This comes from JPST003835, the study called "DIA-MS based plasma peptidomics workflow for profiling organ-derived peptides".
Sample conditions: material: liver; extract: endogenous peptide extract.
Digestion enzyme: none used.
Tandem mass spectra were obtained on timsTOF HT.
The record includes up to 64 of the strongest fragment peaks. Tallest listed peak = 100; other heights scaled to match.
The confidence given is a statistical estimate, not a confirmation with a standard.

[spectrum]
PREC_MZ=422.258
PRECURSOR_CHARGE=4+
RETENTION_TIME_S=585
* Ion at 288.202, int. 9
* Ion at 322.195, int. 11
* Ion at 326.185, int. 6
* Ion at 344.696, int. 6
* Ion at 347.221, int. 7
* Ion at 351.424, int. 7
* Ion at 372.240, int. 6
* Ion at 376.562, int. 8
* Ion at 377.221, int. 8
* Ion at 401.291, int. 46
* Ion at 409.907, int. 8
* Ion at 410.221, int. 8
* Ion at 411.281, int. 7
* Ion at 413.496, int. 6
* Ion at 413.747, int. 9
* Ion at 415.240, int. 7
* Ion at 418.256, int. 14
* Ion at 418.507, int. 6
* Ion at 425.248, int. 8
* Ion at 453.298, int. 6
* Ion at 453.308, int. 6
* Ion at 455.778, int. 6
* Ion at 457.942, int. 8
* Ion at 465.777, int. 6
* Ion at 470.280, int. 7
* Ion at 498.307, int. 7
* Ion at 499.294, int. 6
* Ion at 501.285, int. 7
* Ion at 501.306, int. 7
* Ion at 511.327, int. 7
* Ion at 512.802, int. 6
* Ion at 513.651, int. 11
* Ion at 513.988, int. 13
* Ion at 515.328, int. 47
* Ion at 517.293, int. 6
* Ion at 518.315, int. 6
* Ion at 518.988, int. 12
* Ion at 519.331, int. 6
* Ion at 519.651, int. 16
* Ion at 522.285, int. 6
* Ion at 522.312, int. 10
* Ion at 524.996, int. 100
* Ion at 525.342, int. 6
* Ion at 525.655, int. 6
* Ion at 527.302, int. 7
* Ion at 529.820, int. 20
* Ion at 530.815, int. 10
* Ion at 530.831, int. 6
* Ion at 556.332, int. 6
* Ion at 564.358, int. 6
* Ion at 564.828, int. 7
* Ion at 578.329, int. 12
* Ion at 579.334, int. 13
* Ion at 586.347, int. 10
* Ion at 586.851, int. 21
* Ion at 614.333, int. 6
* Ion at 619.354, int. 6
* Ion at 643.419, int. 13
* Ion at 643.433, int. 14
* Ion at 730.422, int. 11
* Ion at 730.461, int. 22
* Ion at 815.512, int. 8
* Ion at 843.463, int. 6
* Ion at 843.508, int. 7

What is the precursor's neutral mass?
The calculation (m/z − 1.00728) × 4 returns 1685.003 Da.

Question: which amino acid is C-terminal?
That is arginine (R).

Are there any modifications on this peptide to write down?
Yes. What should be reported: acetylation on the N-terminus.

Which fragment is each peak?
288.202 is y2, 401.291 is y3, 515.328 is y4, 643.419 is y5, 730.461 is y6, 372.240 is y12 4+, 524.996 is y13 3+, 614.333 is b5, 843.463 is b7, 586.347 is b10 2+, 498.307 is y4-NH3, 843.508 is p 2+

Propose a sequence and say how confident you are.
[Acetyl]-ASERKTKLSKNLLR, almost certain